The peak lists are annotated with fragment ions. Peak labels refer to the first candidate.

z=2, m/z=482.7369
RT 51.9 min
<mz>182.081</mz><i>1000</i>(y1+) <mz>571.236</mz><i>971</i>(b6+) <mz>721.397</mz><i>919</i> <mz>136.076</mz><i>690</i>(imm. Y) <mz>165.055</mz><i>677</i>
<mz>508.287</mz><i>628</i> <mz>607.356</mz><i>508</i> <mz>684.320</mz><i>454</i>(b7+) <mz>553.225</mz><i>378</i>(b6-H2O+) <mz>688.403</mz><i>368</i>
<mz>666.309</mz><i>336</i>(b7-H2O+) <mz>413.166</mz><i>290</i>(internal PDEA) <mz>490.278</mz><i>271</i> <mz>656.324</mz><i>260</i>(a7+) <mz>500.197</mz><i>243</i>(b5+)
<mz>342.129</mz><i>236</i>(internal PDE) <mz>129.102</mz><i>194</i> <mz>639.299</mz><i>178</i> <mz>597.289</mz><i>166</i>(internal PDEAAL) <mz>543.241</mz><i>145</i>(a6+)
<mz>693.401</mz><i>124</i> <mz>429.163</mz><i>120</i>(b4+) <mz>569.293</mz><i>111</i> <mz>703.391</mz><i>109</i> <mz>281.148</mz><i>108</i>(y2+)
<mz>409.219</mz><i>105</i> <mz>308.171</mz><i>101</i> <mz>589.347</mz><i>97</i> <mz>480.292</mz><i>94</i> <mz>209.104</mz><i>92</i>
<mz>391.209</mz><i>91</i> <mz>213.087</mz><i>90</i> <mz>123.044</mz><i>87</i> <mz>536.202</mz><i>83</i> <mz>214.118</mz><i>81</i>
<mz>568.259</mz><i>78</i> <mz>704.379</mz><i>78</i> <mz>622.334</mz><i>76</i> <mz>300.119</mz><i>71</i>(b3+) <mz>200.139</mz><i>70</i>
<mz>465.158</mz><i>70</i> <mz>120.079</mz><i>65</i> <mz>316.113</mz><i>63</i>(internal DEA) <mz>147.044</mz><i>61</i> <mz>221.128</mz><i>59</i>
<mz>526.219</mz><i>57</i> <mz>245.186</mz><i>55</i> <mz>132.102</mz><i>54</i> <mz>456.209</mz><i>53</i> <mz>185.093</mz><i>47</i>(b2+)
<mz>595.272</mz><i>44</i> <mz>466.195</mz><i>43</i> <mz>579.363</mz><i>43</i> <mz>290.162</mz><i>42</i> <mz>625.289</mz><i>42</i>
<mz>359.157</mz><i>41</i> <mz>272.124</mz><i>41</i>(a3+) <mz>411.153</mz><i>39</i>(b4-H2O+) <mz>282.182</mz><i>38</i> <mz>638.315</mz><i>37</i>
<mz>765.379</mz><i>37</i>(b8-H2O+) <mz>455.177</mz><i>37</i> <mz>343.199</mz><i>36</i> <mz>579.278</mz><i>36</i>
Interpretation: SPDEAALVY
Reliability: 99%
Close rivals: none in contention
Mods: none
Elemental formula: C43H65N9O16
Calculated monoisotopic mass: 963.4549 Da
Error: +4.5 ppm
Explained intensity: 48%
Bond coverage: 7 of 8
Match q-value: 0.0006
Measured neutral mass: 963.459 Da
Apparently also in the isolation window: HAVTVVNIL [z=2] - y1+ 132.102, b2+ 209.104, y2+ 245.186, b3+ 308.171, b4+ 409.219, b5+ 508.287, b6+ 607.356, b7+ 721.397

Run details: Biological source: Homo sapiens. Sample details: strain: C1R.B*35:01; material: B-lymphoblastoid cells; genotype: transfected with HLA-B*35:01; treatment: uninfected; extract: HLA class I peptides immunopurified with W6/32 antibody; fraction: pool 5. Enzyme: none (no digestion step). Spectra from Q Exactive.